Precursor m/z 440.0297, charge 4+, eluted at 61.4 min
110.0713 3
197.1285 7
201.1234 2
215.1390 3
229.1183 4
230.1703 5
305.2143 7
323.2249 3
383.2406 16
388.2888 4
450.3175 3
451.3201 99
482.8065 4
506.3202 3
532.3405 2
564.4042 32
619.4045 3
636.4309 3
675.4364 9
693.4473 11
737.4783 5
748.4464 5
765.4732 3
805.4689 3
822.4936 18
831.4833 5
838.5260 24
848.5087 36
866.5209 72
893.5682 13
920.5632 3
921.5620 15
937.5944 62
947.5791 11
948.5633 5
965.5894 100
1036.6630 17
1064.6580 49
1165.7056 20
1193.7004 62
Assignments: 201.1234 is int TV | 229.1183 is int VE | 305.2143 is tag ion | 383.2406 is b6(2+) | 451.3201 is y1 | 506.3202 is b4-NH3 | 564.4042 is y2 | 619.4045 is b5-NH3 | 636.4309 is b5 | 675.4364 is y3-H2O | 693.4473 is y3 | 737.4783 is a6 | 748.4464 is b6-NH3 | 765.4732 is b6 | 838.5260 is a7 | 848.5087 is b7-H2O | 866.5209 is b7 | 937.5944 is a8 | 947.5791 is b8-H2O | 948.5633 is b8-NH3 | 965.5894 is b8 | 1036.6630 is a9 | 1064.6580 is b9 | 1165.7056 is a10 | 1193.7004 is b10
Interpretation: RRPILETVVEIK(+304.21)
Assignment confidence: confident, 99%
Modifications: a TMTpro tag on K12 | Precursor error: +0.1 ppm | Matched intensity: 88% | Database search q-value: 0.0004 | Protein match: Disks large homolog 2 (Dlg2, Q63622) | Residues: 184-195 | Organism: Rattus norvegicus | Neutral mass: 1756.090 Da

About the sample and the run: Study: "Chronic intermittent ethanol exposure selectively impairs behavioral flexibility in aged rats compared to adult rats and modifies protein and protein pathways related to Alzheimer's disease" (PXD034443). Sample species: Rattus norvegicus. Recorded for this sample: material: hippocampus; time: young adult (8 weeks old at start); tmt mix: ethanol gavage and water gavage rats; fraction: 3. Digestion was done with trypsin. Note that the instrument was Q Exactive HF.